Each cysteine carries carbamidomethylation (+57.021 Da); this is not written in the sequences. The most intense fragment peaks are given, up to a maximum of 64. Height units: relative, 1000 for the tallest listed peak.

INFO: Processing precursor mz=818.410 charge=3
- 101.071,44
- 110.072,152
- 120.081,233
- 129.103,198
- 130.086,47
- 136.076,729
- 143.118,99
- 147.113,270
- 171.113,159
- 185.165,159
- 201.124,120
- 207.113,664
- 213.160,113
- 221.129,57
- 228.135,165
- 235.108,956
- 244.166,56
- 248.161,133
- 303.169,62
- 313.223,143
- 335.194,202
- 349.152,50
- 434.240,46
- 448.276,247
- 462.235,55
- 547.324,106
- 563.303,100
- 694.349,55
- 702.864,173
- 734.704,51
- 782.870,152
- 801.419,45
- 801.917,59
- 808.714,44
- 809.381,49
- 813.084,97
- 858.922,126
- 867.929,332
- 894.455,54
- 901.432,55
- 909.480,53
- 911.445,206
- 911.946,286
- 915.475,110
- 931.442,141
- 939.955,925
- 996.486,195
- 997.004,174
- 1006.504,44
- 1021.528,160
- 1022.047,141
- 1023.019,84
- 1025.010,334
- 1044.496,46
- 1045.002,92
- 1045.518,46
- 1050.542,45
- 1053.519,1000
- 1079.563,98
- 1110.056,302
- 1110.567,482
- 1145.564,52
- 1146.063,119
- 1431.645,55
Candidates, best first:
1. YALGGLGSGICPNRETLMDLSTK - 99%
Monoisotopic mass: 2452.2090 Da
Explained intensity: 74%
Protein: Carbamoyl-phosphate synthase [ammonia], mitochondrial (CPS1, P31327)
Residues: 590-612
Species: Homo sapiens
Explained peaks:
- 101.071,44 ?
- 110.072,152 ?
- 120.081,233 ?
- 129.103,198 y1-H2O
- 130.086,47 y1-NH3
- 136.076,729 imm Y
- 143.118,99 int LG-CO
- 147.113,270 y1
- 171.113,159 int LG
- 185.165,159 ?
- 201.124,120 int LS
- 207.113,664 a2
- 213.160,113 ?
- 221.129,57 ?
- 228.135,165 int LGG
- 235.108,956 b2
- 244.166,56 ?
- 248.161,133 y2
- 303.169,62 ?
- 313.223,143 ?
- 335.194,202 y3
- 349.152,50 ?
- 434.240,46 a5
- 448.276,247 y4
- 462.235,55 b5
- 547.324,106 ?
- 563.303,100 y5
- 694.349,55 y6
- 702.864,173 y12^2+
- 734.704,51 ?
- 782.870,152 y13^2+
- 801.419,45 ?
- 801.917,59 ?
- 808.714,44 ?
- 809.381,49 ?
- 813.084,97 ?
- 858.922,126 y15-H2O^2+
- 867.929,332 y15^2+
- 894.455,54 ?
- 901.432,55 ?
- 909.480,53 ?
- 911.445,206 y16^2+
- 911.946,286 y16^2+ isotope
- 915.475,110 ?
- 931.442,141 y17-NH3^2+
- 939.955,925 y17^2+
- 996.486,195 ?
- 997.004,174 ?
- 1006.504,44 ?
- 1021.528,160 ?
- 1022.047,141 ?
- 1023.019,84 ?
- 1025.010,334 y19^2+
- 1044.496,46 ?
- 1045.002,92 y20-NH3^2+
- 1045.518,46 ?
- 1050.542,45 ?
- 1053.519,1000 y20^2+
- 1079.563,98 ?
- 1110.056,302 y21^2+
- 1110.567,482 y21^2+ isotope
- 1145.564,52 ?
- 1146.063,119 ?
- 1431.645,55 ?

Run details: The sample is from Homo sapiens. Sample details: method: Q Exactive, LC-MS/MS. Method used for fragmentation: HCD.